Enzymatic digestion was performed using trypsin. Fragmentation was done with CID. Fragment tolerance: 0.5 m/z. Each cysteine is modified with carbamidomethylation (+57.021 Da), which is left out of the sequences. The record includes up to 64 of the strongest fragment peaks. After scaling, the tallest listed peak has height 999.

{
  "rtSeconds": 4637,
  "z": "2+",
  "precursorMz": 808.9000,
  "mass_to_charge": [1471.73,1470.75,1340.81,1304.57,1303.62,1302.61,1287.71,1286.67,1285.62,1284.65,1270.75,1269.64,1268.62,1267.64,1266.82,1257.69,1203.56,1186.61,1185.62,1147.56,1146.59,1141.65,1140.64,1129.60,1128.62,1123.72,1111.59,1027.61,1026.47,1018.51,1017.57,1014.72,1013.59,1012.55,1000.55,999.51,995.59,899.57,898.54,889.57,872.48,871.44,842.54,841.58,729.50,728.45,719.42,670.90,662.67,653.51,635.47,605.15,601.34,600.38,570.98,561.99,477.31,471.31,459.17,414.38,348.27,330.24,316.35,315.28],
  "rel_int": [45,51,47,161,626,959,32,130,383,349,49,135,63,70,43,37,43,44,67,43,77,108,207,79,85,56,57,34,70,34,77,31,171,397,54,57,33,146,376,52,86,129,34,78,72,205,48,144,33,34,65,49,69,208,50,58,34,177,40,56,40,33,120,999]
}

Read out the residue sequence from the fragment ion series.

The precursor is at m/z 808.9000, its charge is 2+, and its neutral mass is 1615.785 Da.

The y ions, taken from the C-terminus, build up from water plus a proton (19.018):
y 315.28: +296.26 = a gap, left open
y 414.38: +99.10 = V
y 471.31: +56.93 = G
y 600.38: +129.07 = E
y 728.45: +128.07 = K/Q
y 841.58: +113.13 = L/I
y 898.54: +56.96 = G
y 1012.55: +114.01 = N
y 1140.64: +128.09 = K/Q
y 1269.64: +129.00 = E
y 1340.81: +71.17 = A
Delta mass, final y ion to intact peptide (MH+): 275.98 = a gap that could be E + F, or E + M(+15.99), or L/I + Y

b series, reading in from the N-terminus, initial value a proton (1.007):
b 348.27: +347.26 = a gap, left open
b 477.31: +129.04 = E
b 605.15: +127.84 = K/Q
b 719.42: +114.27 = N
b 889.57: +170.15 = a gap that could be A + V, or G + L/I
b 1017.57: +128.00 = K/Q
b 1146.59: +129.02 = E
b 1203.56: +56.97 = G
b 1302.61: +99.05 = V
Delta mass, final b ion to full peptide (MH+ minus water): 296.17 = a gap, left open

That gives <gap 275.98>AE(K/Q)NGL(K/Q)EGV<gap 296.26>; these steps do not settle the rest. Read L as L or I.

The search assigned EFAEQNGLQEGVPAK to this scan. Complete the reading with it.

275.98 Da is EF, whose residues add up to 276.111.
296.26 Da is PAK, whose residues add up to 296.185.
Peptide mass: 1615.784 Da (calculated).

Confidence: firm
Fragment ions: 315.28 -> y3, 1302.61 -> b12, 1303.62 -> b12 M+1, 1012.55 -> y10, 1285.62 -> b12-NH3, 898.54 -> y9, 1284.65 -> b12-H2O, 600.38 -> y6, 1140.64 -> y11, 728.45 -> y7, 471.31 -> y5, 1013.59 -> y10 M+1, 899.57 -> y9 M+1, 670.90 -> y13^2, 1269.64 -> y12, 1286.67 -> b12-NH3 M+1, 871.44 -> b8-H2O, 1141.65 -> y11 M+1, 872.48 -> b8-H2O M+1, 1128.62 -> b10-H2O, 841.58 -> y8, 1146.59 -> b10, 1017.57 -> b9, 729.50 -> y7 M+1, 601.34 -> y6 M+1, 1185.62 -> b11-H2O, 635.47 -> y12^2, 999.51 -> b9-H2O, 414.38 -> y4, 889.57 -> b8, 570.98 -> y11^2, 1270.75 -> y12 M+1, 605.15 -> b5, 719.42 -> b6, 1340.81 -> y13, 1203.56 -> b11, 1147.56 -> b10 M+1, 348.27 -> b3, 459.17 -> b4-H2O, 477.31 -> b4, 1018.51 -> b9 M+1, 842.54 -> y8 M+1, 330.24 -> b3-H2O, 995.59 -> y10-NH3